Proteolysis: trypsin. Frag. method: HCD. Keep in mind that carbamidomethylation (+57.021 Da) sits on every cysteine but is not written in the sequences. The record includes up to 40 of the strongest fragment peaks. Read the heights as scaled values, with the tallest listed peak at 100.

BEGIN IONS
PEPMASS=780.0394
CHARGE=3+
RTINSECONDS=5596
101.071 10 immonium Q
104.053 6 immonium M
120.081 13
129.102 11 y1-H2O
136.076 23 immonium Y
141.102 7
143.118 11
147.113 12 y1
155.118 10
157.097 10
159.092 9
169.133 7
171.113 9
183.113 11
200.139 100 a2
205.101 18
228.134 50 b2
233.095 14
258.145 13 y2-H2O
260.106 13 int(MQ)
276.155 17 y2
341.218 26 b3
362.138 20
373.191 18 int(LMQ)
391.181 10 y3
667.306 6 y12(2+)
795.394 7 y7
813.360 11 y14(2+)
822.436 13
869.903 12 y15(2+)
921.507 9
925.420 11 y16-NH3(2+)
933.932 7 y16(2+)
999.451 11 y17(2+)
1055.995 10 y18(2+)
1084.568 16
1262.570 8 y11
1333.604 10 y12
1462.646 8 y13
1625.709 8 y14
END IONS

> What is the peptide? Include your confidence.
NILMQLYEANSEHAGYLN[Deamidated]EK
ID confidence: very high

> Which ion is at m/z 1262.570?
The peak at m/z 1262.570 is the ion y11, which here means the last 11 residues (NSEHAGYLNEK), charge 1+.

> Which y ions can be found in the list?
y1, y2, y3, y7, y11, y12, y13, y14, y15, y16, y17 and y18.

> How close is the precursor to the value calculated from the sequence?
Using the theoretical m/z of 780.0388, one obtains an error of +0.7 ppm.

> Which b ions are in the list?
b2 and b3.